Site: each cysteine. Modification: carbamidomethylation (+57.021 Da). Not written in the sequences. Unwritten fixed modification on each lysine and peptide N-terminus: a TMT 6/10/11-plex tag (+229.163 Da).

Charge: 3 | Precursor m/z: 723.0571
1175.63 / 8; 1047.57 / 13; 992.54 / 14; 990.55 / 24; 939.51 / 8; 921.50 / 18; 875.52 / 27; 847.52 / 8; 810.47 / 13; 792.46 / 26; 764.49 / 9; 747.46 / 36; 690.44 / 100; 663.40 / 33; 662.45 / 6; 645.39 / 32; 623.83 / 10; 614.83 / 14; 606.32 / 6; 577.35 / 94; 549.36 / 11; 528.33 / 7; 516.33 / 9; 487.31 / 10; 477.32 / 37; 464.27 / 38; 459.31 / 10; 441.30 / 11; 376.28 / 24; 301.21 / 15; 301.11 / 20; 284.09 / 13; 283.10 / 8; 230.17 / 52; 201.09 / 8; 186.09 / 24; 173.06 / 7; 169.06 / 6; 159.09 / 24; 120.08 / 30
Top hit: no reliable match

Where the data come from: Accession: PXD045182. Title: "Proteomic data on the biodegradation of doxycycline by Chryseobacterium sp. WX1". Species of origin: Chryseobacterium sp. P567. Protein cleavage by trypsin. Precursors were fragmented using HCD; instrument: Orbitrap Exploris 480.